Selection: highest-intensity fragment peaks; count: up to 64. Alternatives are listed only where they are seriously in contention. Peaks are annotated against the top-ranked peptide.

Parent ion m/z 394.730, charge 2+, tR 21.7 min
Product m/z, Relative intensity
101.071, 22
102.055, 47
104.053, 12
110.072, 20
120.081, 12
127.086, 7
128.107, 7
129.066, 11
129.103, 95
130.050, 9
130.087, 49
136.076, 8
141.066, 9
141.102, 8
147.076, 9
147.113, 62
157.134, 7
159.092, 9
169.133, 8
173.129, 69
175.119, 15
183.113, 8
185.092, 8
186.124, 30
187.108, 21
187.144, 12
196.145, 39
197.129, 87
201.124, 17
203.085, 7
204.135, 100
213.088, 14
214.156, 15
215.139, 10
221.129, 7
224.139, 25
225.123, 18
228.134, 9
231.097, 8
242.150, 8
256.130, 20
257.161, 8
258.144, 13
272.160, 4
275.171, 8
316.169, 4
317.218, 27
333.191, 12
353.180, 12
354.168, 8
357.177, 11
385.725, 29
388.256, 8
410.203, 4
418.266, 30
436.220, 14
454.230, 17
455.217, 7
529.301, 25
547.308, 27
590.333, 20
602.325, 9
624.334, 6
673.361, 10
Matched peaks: 147.113 is y1 +K, 204.135 is y2 +G, 317.218 is y3 +L, 418.266 is y4 +T, 547.308 is y5 +E, 242.150 is b2 +QL, 129.103 is y1-H2O, 130.087 is y1-NH3, 186.124 is y2-H2O, 187.108 is y2-NH3, 201.124 is y4-NH3²⁺, 529.301 is y5-H2O, 224.139 is b2-H2O, 225.123 is b2-NH3, 353.180 is b3-H2O, 354.168 is b3-NH3, 454.230 is b4-H2O, 455.217 is b4-NH3, 624.334 is b6-H2O, 101.071 is a1, 214.156 is a2, 385.725 is p-H2O²⁺, 187.144 is int. TL-CO, 197.129 is int. TL-H2O, 213.088 is int. ET-H2O, 215.139 is int. TL, 231.097 is int. ET, 272.160 is int. TLG, 102.055 is imm. E
Match: QLETLGK, very strong, 99%
Modifications: none; Molecular formula: C34H61N9O12; Theoretical neutral mass: 787.4440 Da; Bonds covered: 5 of 6; Taxon: Bacillus amyloliquefaciens; Observed mass: 787.445 Da; Order taken from the database: Q1-L2

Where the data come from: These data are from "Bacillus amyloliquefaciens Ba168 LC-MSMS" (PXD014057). Sample origin: Bacillus amyloliquefaciens. Sample details: strain: Ba168 (CGMCC 6462); material: culture supernatant proteins; medium: inorganic nitrogen medium (glucose, ammonium sulfate); time: 72 h; extract: ammonium sulfate precipitate, tryptic digest. Digestion of the proteins employed trypsin. Instrument for these spectra: Q Exactive.